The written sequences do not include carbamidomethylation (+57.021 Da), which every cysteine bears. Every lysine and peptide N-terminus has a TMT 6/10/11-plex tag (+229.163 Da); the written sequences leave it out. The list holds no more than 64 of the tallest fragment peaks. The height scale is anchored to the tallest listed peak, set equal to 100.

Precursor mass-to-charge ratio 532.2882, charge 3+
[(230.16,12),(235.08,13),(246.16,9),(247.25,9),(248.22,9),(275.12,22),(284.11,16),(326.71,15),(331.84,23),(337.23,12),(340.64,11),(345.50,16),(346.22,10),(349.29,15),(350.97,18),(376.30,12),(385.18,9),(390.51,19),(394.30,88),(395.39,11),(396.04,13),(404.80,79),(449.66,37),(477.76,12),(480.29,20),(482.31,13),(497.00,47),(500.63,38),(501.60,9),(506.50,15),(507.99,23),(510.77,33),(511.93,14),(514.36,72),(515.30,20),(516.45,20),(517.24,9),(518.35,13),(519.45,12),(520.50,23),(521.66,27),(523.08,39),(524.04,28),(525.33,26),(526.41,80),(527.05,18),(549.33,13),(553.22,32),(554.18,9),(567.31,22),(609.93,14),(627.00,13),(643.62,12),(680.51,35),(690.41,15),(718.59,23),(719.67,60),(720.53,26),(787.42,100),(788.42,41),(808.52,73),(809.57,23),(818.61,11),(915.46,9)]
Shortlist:
- LHSLQPHACFR (confidence 0.99)
Calculated mass: 1593.8401 Da | Precursor error: +1.7 ppm | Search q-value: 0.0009 | Source protein: Cytoplasmic dynein 1 heavy chain 1 (DYNC1H1, Q14204) | Stretches of unproven order: C9-R11
Assigned peaks:
482.31: y3
553.22: y4
690.41: y5
787.42: y6
394.30: y6++
915.46: y7
627.00: y10++
480.29: b2
567.31: b3
680.51: b4
808.52: b5
404.80: b5++
526.41: p-H2O+++
554.18: y4 isotope
788.42: y6 isotope
809.57: b5 isotope

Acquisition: The biological source of the sample is Homo sapiens. Reduction with DTT, chloroacetamide alkylation, trypsin digestion, C18 desalting, TMT10plex labeling, pooled, high-pH reversed-phase fractionation into 8 fractions; nano-LC C18 50 cm, Orbitrap Fusion, multinotch SPS-MS3 quantitation. Digestion enzyme: trypsin. Fragmentation by CID; spectra measured on Orbitrap Fusion. Fragment m/z values are accurate only to about 0.5.